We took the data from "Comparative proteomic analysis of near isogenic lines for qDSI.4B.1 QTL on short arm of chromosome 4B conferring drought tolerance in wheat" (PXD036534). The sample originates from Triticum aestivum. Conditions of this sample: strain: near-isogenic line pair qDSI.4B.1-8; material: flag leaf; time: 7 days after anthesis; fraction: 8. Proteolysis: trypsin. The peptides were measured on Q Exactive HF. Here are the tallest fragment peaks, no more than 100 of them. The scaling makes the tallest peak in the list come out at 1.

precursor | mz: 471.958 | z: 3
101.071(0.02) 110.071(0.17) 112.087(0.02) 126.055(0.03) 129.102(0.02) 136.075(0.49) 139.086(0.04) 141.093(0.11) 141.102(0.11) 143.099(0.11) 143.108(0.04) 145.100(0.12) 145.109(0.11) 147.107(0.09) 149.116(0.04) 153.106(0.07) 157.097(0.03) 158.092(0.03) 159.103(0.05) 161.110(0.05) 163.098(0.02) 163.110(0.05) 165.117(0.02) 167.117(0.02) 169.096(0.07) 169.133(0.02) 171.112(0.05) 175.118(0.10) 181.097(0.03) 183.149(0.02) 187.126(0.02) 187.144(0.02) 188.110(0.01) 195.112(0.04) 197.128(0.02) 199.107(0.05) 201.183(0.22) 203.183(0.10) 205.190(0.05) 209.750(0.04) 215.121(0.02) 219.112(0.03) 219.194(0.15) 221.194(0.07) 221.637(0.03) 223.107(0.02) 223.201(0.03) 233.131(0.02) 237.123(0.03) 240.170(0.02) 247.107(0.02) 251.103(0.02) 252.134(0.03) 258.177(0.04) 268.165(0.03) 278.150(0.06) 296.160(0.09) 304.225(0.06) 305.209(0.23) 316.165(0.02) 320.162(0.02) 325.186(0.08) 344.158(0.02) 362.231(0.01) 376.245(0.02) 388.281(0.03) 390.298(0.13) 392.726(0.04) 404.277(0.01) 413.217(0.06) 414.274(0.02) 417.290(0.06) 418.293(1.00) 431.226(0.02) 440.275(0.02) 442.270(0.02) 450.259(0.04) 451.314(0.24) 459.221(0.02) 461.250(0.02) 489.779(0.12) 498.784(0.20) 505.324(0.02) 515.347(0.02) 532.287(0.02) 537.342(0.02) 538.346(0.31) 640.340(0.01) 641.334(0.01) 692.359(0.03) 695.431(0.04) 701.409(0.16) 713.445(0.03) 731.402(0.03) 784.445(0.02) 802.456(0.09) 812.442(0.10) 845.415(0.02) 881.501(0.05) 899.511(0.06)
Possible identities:
- [+304.2054]-IPPTYSK[+304.2054] (99%)
Formula: C52[13C]14H108N14[15N]2O17
Calculated mass: 1412.8489 Da
Matched intensity: 53%
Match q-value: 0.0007
Precursor neutral mass: 1412.852 Da
Order taken from the database: none
Peaks accounted for: 451.314 y1, 538.346 y2, 701.409 y3, 802.456 y4, 899.511 y5, 450.259 y5^2, 498.784 y6^2, 418.293 b1, 515.347 b2, 713.445 b4, 784.445 y4-H2O, 392.726 y4-H2O^2, 881.501 y5-H2O, 489.779 y6-H2O^2, 695.431 b4-H2O, 390.298 a1, 167.117 internal PP-CO, 171.112 internal PT-CO, 181.097 internal PT-H2O, 195.112 internal PP, 199.107 internal PT, 223.107 internal YS-CO, 251.103 internal YS, 278.150 internal PPT-H2O, 296.160 internal PPT, 459.221 internal PPTY, 136.075 imm(Y), 305.209 tag ion